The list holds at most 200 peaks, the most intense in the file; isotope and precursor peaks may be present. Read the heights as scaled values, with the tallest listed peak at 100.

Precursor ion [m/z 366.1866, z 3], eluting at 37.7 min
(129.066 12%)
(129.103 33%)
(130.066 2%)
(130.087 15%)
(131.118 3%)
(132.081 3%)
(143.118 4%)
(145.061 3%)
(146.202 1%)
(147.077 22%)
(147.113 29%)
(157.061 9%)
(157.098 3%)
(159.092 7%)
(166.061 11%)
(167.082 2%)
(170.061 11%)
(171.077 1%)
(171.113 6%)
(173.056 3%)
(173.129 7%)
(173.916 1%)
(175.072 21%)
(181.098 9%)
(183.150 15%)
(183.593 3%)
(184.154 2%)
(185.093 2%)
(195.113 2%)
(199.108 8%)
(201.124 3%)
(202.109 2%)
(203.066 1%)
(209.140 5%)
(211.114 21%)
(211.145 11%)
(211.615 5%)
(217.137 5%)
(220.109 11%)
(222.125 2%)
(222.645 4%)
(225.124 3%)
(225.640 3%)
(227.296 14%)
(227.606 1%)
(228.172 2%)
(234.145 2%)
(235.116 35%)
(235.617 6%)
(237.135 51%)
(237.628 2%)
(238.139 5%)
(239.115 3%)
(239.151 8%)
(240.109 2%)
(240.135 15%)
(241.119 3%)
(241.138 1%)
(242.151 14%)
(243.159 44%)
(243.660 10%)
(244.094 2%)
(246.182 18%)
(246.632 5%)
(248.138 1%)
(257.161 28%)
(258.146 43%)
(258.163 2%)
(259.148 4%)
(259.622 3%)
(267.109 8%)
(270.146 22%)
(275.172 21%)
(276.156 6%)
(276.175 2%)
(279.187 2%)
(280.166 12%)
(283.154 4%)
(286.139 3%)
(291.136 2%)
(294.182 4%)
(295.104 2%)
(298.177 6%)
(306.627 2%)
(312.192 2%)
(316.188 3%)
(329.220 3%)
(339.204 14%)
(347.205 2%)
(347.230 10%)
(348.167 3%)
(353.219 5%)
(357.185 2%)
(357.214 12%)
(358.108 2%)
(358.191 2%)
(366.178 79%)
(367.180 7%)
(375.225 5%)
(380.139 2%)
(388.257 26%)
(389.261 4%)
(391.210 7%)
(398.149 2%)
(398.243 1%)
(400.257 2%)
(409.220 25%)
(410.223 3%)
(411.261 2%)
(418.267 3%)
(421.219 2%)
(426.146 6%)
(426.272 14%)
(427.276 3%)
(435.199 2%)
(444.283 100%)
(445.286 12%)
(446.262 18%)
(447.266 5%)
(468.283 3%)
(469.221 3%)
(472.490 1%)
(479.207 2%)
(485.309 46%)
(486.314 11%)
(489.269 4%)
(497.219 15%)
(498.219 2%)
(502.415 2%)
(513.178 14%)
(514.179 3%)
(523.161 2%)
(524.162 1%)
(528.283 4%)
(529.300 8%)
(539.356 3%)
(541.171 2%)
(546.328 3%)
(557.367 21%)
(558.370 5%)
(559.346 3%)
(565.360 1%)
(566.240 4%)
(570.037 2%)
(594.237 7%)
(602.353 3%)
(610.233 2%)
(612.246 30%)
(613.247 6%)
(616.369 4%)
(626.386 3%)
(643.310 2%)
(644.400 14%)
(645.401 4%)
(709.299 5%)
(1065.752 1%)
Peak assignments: 147.113 y1+ +K; 275.172 y2+ +Q; 388.257 y3+ +L; 485.309 y4+ +P; 243.159 y4++; 237.135 b2+ +VH; 183.593 b3++ +E; 497.219 b4+ +M; 612.246 b5+ +D; 306.627 b5++; 709.299 b6+ +P; 129.103 y1-H2O+; 130.087 y1-NH3+; 257.161 y2-H2O+; 258.146 y2-NH3+; 468.283 y4-NH3+; 357.185 y6-H2O++; 348.167 b3-H2O+; 479.207 b4-H2O+; 240.109 b4-H2O++; 594.237 b5-H2O+; 209.140 a2+; 469.221 a4+; 339.204 internal PLQ; 380.139 internal HEM-H2O; 398.149 internal HEM; 513.178 internal HEMD; 238.139 b2+ iso1; 243.660 y4++ iso1; 258.163 y2-H2O+ iso1; 259.148 y2-NH3+ iso1; 276.175 y2+ iso1; 389.261 y3+ iso1; 486.314 y4+ iso1; 498.219 b4+ iso1; 514.179 internal HEMD iso1; 613.247 b5+ iso1
Leading candidate: VHEMDPLQK
Match confidence: confident
Explained intensity: 36% | Cleavages seen: 7 of 8 | Observed mass: 1095.538 Da | Stretches of unproven order: V1-H2

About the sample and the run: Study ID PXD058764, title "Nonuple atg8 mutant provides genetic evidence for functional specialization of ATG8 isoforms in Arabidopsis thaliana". The analysed material came from Arabidopsis thaliana. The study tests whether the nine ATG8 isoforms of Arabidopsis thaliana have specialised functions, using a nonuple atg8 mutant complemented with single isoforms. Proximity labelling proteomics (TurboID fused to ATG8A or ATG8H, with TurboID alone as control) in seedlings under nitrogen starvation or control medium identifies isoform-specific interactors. Conditions of this sample: strain: Col-0; material: seedlings, 7-day-old; extract: streptavidin pull-down of biotinylated proteins, on-bead trypsin digest. The protein sample was treated with trypsin for digestion. Acquisition details: instrument Orbitrap Exploris 480, fragmentation HCD.